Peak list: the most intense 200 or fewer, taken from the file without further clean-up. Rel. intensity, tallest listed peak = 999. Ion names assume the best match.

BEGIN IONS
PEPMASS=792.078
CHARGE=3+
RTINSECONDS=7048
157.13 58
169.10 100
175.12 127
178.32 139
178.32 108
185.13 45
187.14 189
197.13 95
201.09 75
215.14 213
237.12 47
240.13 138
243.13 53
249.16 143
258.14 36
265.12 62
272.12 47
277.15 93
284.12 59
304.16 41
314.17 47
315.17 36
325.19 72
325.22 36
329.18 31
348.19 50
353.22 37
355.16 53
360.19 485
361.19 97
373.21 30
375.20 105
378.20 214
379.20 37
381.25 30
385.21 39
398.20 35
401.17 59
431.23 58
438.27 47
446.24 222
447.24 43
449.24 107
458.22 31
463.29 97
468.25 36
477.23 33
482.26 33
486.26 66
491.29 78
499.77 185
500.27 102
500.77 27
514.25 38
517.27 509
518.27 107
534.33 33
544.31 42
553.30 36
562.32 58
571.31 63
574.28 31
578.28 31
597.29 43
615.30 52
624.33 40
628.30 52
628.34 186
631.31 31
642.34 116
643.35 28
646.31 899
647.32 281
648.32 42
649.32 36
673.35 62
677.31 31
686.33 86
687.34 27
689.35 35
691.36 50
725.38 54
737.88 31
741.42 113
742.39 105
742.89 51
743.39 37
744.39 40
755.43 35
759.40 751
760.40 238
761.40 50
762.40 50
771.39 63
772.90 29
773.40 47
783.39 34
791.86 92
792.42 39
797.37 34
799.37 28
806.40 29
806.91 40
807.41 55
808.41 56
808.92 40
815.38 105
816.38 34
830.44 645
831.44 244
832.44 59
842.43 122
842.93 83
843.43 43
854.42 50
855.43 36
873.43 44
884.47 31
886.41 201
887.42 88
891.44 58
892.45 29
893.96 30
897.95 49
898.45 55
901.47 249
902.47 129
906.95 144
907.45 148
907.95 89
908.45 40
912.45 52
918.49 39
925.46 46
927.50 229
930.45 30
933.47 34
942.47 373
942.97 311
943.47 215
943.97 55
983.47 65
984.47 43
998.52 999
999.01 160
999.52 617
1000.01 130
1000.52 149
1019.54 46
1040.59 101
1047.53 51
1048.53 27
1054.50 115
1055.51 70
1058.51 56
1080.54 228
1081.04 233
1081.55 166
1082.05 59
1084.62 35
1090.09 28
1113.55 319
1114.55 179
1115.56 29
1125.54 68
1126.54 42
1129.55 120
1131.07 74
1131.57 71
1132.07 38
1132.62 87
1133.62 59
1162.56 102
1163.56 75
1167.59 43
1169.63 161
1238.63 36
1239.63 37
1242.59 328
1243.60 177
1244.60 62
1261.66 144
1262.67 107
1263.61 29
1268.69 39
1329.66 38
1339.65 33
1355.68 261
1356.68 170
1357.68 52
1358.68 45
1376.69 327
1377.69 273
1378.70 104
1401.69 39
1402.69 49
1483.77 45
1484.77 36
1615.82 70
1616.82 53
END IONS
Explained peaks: y10 = 998.52; y6 = 646.31; y7 = 759.40; y8 = 830.44; y10+i = 999.52; y5 = 517.27; b3-18 = 360.19; y18(2+) = 942.47; y12 = 1242.59; b12 = 1376.69; y11 = 1113.55; y18(2+)+i = 942.97; y6+i = 647.32; b12+i = 1377.69; y13 = 1355.68; y9 = 901.47; y8+i = 831.44; y7+i = 760.40; y20(2+)+i = 1081.04; y20(2+) = 1080.54; y4 = 446.24; y18(2+)+2i = 943.47; b3 = 378.20; b2 = 215.14; a2 = 187.14; y10(2+) = 499.77; y11+i = 1114.55; y12+i = 1243.60; y13+i = 1356.68; y20(2+)+2i = 1081.55; y19(2+) = 999.01; y10+2i = 1000.52; y17(2+)+i = 907.45; y17(2+) = 906.95; b11 = 1261.66; internal-YL-28 = 249.16; internal-PAA = 240.13; y9+i = 902.47; y1 = 175.12; y16(2+) = 842.43; internal-TYLA = 449.24; b11+i = 1262.67; y5+i = 518.27; y3 = 375.20; y14(2+) = 742.39; b12+2i = 1378.70; internal-EKLE = 500.27; internal-PA = 169.10; a4 = 463.29; b3-18+i = 361.19; b2-18 = 197.13; internal-YL = 277.15; y17(2+)+2i = 907.95; b10 = 1132.62; y16(2+)+i = 842.93; b4 = 491.29; internal-AE = 201.09; y21(2+) = 1131.07; y21(2+)+i = 1131.57; b15 = 1615.82; internal-KLED = 486.26; b6-18 = 673.35; internal-TY = 265.12; y12+2i = 1244.60; internal-DPA = 284.12; internal-AEAE = 401.17; b10+i = 1133.62; y20(2+)+3i = 1082.05; y8+2i = 832.44; internal-LA-28 = 157.13; b8 = 891.44; b5 = 562.32; b15(2+) = 808.41; y15(2+)+i = 807.41; y17-18(2+)+i = 898.45; y18(2+)+3i = 943.97; b15+i = 1616.82; internal-LE = 243.13; internal-DPAA = 355.16; y6-18 = 628.30; y13+2i = 1357.68; y14(2+)+i = 742.89; b6 = 691.36; y7+2i = 761.40; y7+3i = 762.40; internal-YLA = 348.19; y17-18(2+) = 897.95; internal-LAE = 314.17; b14(2+)+i = 773.40; internal-AEA = 272.12; internal-TY-28 = 237.12; b9 = 1019.54; y13+3i = 1358.68; y14 = 1483.77; internal-LA = 185.13; b8-18 = 873.43; y16(2+)+2i = 843.43; y4+i = 447.24; b5-18 = 544.31; y6+2i = 648.32; y2 = 304.16; b15(2+)+i = 808.92; y17(2+)+3i = 908.45; y15(2+) = 806.91; b7-18 = 744.39; internal-LAEA = 385.21; y21(2+)+2i = 1132.07; y14(2+)+2i = 743.39; internal-PAAI = 353.22; b3+i = 379.20; internal-EK = 258.14; y14+i = 1484.77; internal-PAAIEA = 553.30; y6+3i = 649.32; y18-18(2+) = 933.47; internal-PAAIE = 482.26; internal-YLAE = 477.23; a5 = 534.33; internal-AEK = 329.18; internal-EAEK = 458.22; y11+2i = 1115.56; b14(2+) = 772.90; b8+i = 892.45
Peptide candidates: {"LTYLAEAEKLEDPAAIEAAAER": "confident"}
Calculated mass: 2373.2064 Da
Matched intensity: 78%
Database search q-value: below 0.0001
Observed mass: 2373.212 Da

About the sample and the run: Conditions of this sample: organism: Homo sapiens; method: Orbitrap Fusion Lumos, trypsin digest, EThcD. Enzymatic digestion was performed using trypsin. The technique used to fragment the peptides was HCD.